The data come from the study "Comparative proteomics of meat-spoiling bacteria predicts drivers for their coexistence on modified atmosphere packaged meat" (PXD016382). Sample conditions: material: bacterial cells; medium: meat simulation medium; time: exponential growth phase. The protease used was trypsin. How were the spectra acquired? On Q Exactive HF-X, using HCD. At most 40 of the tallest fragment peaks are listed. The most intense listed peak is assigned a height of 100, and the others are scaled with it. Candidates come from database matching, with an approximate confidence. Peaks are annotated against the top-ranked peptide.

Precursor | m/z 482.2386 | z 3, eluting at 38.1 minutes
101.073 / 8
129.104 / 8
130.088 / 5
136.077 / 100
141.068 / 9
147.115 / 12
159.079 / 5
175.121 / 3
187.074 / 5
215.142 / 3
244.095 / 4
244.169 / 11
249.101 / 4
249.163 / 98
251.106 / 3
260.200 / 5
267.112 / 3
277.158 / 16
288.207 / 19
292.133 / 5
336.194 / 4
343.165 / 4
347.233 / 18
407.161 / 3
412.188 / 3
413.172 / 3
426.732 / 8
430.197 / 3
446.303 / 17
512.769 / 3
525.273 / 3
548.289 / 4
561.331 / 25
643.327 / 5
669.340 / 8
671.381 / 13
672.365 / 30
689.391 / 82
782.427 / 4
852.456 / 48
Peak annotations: 175.121 -> y(1), 288.207 -> y(2), 669.340 -> y(5), 782.427 -> y(6), 512.769 -> y(8)(2+), 548.289 -> y(9)(2+), 187.074 -> b(2), 159.079 -> a(2), 101.073 -> immonium Q, 136.077 -> immonium Y
Candidate sequences: {"ADYANQLHEDLR": "confident, 99%"}
Modified residues: none
Monoisotopic mass: 1443.6743 Da
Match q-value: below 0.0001
From protein: Small ribosomal subunit protein uS3 (rpsC, A0AB35G0I9)
Location: 27-38
Taxon: Leuconostoc gelidum
Precursor neutral mass: 1443.694 Da
Residues whose order the peaks leave open: A1-D2, N5-Q6, H8-D10